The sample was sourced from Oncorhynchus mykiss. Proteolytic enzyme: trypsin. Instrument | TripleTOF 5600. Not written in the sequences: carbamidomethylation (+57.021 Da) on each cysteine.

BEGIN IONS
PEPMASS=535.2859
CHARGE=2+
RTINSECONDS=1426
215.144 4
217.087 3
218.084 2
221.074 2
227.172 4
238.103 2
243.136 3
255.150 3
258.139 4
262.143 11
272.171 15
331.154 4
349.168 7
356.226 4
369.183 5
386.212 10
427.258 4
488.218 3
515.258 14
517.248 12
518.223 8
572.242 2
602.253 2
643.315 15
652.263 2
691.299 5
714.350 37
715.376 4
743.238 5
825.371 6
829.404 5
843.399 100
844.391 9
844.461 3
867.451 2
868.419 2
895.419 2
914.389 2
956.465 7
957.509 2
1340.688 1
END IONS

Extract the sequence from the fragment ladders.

The 2+ precursor ion, m/z 535.2859, has neutral mass 1068.557 Da.

Beginning at water plus a proton (19.018), read the y ions from the C-terminus:
y2 272.171: +253.153 = a gap that fits P + R (order open)
y3 386.212: +114.041 = N
y4 515.258: +129.046 = E
y5 643.315: +128.057 = Q
y6 714.350: +71.035 = A
y7 843.399: +129.049 = E
y8 956.465: +113.066 = L/I
From the last y ion to the intact peptide (MH+): 113.10 = L/I

For the b series, read from the N-terminus and start from a proton (1.007):
b2 227.172: +226.165 = a gap consistent with L/I + L/I
b4 427.258: +200.086 = a gap that fits A + E (order open)

Putting the steps together: LLEAQEN(253.153 Da). This is not a full sequence. Read L as L or I.

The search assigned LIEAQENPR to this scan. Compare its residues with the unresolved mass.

253.153 = PR (calculated 253.154)
The peptide's calculated mass is 1068.556 Da.

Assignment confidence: 0.99
Peak assignments: y2 +PR = 272.171; y3 +N = 386.212; y4 +E = 515.258; y5 +Q = 643.315; y6 +A = 714.350; y7 +E = 843.399; y8 +I = 956.465; b2 +LI = 227.172; b4 +EA = 427.258; y2-NH3 = 255.150; y3-NH3 = 369.183; y6-NH3²⁺ = 349.168; y7-H2O = 825.371; int(IE) = 243.136